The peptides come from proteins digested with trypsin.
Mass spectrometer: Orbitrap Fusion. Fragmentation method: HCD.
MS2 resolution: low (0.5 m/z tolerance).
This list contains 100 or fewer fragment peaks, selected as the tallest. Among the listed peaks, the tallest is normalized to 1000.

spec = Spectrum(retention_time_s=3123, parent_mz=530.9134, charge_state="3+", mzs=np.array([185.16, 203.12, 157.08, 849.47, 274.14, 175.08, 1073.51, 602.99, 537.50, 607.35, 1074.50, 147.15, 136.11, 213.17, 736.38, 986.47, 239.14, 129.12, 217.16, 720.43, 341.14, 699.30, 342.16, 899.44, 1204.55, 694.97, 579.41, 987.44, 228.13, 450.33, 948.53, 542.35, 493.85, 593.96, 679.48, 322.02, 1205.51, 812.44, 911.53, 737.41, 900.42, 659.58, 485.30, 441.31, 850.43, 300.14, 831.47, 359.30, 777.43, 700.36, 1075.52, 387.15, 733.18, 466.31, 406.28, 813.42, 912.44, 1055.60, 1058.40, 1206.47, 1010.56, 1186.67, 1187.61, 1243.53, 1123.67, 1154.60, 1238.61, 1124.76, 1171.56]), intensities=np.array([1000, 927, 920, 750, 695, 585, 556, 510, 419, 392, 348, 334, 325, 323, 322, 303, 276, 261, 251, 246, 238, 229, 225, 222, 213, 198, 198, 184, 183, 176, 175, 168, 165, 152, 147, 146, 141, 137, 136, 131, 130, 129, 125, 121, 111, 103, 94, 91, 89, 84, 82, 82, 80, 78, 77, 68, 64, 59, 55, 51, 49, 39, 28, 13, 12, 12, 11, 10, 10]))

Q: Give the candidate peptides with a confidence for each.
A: SDALMSSYGHTFFK, 0.99

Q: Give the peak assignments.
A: 129.12: y1-H2O, 136.11: immonium Y, 147.15: y1, 175.08: a2, 203.12: b2, 274.14: b3, 387.15: b4, 441.31: y3, 450.33: y7^2, 493.85: y8^2, 537.50: y9^2, 542.35: y4, 593.96: y10-H2O^2, 602.99: y10^2, 659.58: y11^2, 679.48: y5, 694.97: y12^2, 736.38: y6, 737.41: y6 iso1, 899.44: y7, 900.42: y7 iso1, 986.47: y8, 987.44: y8 iso1, 1055.60: y9-H2O, 1073.51: y9, 1074.50: y9 iso1, 1186.67: y10-H2O, 1187.61: y10-H2O iso1, 1204.55: y10, 1205.51: y10 iso1

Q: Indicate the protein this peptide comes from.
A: Puratrophin-1 (PLEKHG4, Q58EX7), residues 831 to 844.

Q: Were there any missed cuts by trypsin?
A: Count: 0.